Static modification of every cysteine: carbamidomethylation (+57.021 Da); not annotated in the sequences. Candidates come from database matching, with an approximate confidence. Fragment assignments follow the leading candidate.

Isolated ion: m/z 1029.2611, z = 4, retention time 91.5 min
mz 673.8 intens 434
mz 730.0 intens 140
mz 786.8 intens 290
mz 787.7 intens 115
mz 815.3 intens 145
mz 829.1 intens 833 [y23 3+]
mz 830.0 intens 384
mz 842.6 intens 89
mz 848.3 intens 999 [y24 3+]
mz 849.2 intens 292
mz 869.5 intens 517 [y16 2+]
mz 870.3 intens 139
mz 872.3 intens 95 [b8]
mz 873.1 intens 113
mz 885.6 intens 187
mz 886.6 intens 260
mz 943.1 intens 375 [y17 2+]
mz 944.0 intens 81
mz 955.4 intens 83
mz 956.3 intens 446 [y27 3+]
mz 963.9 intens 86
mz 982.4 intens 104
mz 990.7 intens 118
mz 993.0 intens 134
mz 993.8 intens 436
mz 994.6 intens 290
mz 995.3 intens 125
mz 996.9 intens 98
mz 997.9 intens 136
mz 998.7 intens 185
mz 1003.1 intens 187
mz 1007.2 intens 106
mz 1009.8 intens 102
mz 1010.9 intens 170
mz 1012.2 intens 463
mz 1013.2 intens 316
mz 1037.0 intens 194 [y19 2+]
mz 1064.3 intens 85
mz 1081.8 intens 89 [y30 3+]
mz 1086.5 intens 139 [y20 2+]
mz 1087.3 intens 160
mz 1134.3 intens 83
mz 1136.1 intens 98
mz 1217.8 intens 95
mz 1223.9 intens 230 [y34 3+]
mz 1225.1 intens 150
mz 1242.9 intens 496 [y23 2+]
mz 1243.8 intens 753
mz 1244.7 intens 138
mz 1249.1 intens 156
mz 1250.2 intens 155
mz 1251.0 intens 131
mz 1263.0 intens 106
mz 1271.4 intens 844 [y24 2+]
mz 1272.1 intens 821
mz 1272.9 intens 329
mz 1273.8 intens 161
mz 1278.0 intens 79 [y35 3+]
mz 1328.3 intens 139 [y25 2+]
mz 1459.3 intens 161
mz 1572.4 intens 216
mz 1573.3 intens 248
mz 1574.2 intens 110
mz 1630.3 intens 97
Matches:
* NPAYPDTLYVDPLIGPDTVSTM(ox)PDQALLAFIDHGTPSR (90%)
Molecular formula: C184H281N45O60S; Monoisotopic mass: 4113.0041 Da; Mass error: +2.7 ppm; Bonds covered: 11 of 37; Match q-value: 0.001

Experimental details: The proteins underwent trypsin digestion. The technique used to fragment the peptides was CID. Low-resolution MS/MS; allow 0.5 m/z on fragment masses.